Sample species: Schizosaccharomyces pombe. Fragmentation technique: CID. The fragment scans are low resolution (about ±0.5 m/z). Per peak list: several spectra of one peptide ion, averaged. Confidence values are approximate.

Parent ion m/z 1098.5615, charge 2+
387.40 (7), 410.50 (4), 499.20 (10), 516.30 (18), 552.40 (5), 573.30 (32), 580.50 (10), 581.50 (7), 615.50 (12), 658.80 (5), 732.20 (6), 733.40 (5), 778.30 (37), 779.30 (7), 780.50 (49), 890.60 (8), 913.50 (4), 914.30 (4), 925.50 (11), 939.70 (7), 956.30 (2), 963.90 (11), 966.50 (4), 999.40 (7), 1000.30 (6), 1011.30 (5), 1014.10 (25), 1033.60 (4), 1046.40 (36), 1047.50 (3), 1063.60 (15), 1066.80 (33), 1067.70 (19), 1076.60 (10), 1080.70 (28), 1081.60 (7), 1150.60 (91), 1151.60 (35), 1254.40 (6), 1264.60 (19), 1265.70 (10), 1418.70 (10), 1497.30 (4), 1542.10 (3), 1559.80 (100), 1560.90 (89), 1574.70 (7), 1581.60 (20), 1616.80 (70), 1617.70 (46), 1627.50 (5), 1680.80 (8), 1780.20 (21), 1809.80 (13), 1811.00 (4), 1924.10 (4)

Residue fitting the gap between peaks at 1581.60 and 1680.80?
Gap 99.20: valine (V), residue mass 99.07.

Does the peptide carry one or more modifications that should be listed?
Yes, list oxidation on M4.

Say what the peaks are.
387.40 y3
516.30 y4
615.50 y5
778.30 y6
925.50 y7
1150.60 y9
1264.60 y10
1559.80 y13
780.50 y13++
1616.80 y14
890.60 y15++
963.90 y16++
1046.40 b10
1418.70 b13
1581.60 b14
1680.80 b15
1809.80 b16
499.20 y4-NH3
914.30 b9-H2O
552.40 a5
779.30 y6 isotope
1047.50 b10 isotope
1151.60 y9 isotope
1265.70 y10 isotope
1560.90 y13 isotope
1617.70 y14 isotope
1811.00 b16 isotope

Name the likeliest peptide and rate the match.
AVVM[Oxidation]YGPPTNPQFYVELVR
Posterior probability: 0.99

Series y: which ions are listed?
y3, y4, y5, y6, y7, y9, y10, y13, y14, y15 and y16.

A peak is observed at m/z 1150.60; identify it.
m/z 1150.60 is due to y9, that is, the last 9 residues (PQFYVELVR), charge 1+.